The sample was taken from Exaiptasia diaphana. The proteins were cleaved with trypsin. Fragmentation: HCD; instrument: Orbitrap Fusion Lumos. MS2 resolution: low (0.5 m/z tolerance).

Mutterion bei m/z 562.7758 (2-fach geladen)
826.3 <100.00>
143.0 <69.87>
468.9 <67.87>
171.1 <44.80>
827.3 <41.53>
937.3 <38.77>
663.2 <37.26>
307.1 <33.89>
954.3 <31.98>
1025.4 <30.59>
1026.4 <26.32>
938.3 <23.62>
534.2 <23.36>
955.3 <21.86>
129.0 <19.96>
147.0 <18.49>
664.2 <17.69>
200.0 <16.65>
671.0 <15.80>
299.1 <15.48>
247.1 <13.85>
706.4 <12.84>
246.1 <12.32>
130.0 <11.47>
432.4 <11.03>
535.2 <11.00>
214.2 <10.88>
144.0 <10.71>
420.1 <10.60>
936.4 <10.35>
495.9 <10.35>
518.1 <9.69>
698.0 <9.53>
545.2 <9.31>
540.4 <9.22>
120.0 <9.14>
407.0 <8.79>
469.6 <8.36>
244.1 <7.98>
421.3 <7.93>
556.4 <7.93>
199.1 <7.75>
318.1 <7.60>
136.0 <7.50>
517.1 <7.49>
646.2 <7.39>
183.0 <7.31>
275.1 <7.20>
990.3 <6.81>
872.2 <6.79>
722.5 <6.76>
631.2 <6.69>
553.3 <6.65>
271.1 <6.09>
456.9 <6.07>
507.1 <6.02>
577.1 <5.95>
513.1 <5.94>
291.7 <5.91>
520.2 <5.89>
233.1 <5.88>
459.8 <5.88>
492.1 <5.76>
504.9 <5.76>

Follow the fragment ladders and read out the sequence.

The uncharged mass of the precursor at m/z 562.7758 (2+) is 1123.537 Da.

The y ions, taken from the C-terminus, build up from water plus a proton (19.018):
y1 147.0: +128.0 = K/Q
y2 307.1: +160.1 = C(+57.02)
y3 420.1: +113.0 = L/I
y4 534.2: +114.1 = N
y5 663.2: +129.0 = E
y6 826.3: +163.1 = Y
y7 954.3: +128.0 = K/Q
y8 1025.4: +71.1 = A
The whole peptide (MH+) lies 99.1 above the last y ion, matching V

Series: b; read from: N-terminus; start: a proton (1.007):
b2 171.1: +170.1 = tentatively A + V, or G + L/I, order unknown
b3 299.1: +128.0 = K/Q

Peptide: VAQYENLC[Carbamidomethyl]K | calculated mass: 1123.533 Da. The steps do not tell L from I or K from Q, so the letters chosen there are not shown by the ladders.

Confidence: 0.99
Explained peaks: 129.0 (y1-H2O), 136.0 (imm Y), 143.0 (a2), 147.0 (y1), 171.1 (b2), 271.1 (a3), 299.1 (b3), 307.1 (y2), 420.1 (y3), 513.1 (y8++), 517.1 (y4-NH3), 534.2 (y4), 535.2 (y4 13C), 646.2 (y5-NH3), 663.2 (y5), 664.2 (y5 13C), 826.3 (y6), 827.3 (y6 13C), 936.4 (y7-H2O), 937.3 (y7-NH3), 938.3 (y7-NH3 13C), 954.3 (y7), 955.3 (y7 13C), 1025.4 (y8)